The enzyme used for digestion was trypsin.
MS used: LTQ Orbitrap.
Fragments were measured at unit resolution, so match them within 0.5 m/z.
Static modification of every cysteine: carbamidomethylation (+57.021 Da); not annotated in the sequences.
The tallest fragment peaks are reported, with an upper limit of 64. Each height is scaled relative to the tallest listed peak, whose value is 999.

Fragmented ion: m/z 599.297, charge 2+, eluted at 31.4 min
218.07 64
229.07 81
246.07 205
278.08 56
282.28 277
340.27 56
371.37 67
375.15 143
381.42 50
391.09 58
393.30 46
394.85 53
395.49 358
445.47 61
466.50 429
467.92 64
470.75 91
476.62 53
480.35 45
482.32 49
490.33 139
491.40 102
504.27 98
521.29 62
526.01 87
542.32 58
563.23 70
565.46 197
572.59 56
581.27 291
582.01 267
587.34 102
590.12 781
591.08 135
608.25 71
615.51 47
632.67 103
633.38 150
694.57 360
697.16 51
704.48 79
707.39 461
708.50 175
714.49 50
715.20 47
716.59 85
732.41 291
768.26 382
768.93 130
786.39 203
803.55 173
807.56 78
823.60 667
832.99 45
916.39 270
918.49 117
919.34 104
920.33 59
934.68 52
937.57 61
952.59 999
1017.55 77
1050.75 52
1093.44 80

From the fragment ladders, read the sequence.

The precursor sits at m/z 599.297 with charge 2+, so the neutral mass is 1196.579 Da.

y ladder as read from the C-terminus, with water plus a proton (19.018) as the base:
y? 282.28: +263.26 = unidentified residues
y? 395.49: +113.21 = L/I
y? 466.50: +71.01 = A
y? 565.46: +98.96 = V
y? 694.57: +129.11 = E
y? 823.60: +129.03 = E
y? 952.59: +128.99 = E
Difference between MH+ and the last y ion: 245.00 = a gap consistent with M + N

b-ion series, N-terminus onward, starting at 1.007 (a proton):
b2 246.07: +245.06 = a gap consistent with M + N
b3 375.15: +129.08 = E
b4 504.27: +129.12 = E
b5 633.38: +129.11 = E
b6 732.41: +99.03 = V
b7 803.55: +71.14 = A
b8 916.39: +112.84 = L/I
b9 1017.55: +101.16 = T
(MH+ - H2O) less the final b ion: 162.03 = unidentified residues

These singly charged ions give only part of the sequence: <245.06>EEEVALT<162.03>. Each L may be isoleucine.

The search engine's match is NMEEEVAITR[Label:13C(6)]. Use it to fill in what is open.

The gap of 245.06 is NM, calculated 245.083.
The gap of 162.03 is R[Label:13C(6)], calculated 162.121.
The peptide's calculated mass is 1196.580 Da.

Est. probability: 99%
Peak labels: 229.07 is b2-NH3; 246.07 is b2; 282.28 is y2; 375.15 is b3; 395.49 is y3; 466.50 is y4; 467.92 is y8-H2O(2+); 504.27 is b4; 542.32 is y9(2+); 565.46 is y5; 590.12 is precursor-H2O(2+); 633.38 is b5; 694.57 is y6; 704.48 is a6; 714.49 is b6-H2O; 732.41 is b6; 786.39 is b7-NH3; 803.55 is b7; 823.60 is y7; 916.39 is b8; 934.68 is y8-H2O; 952.59 is y8; 1017.55 is b9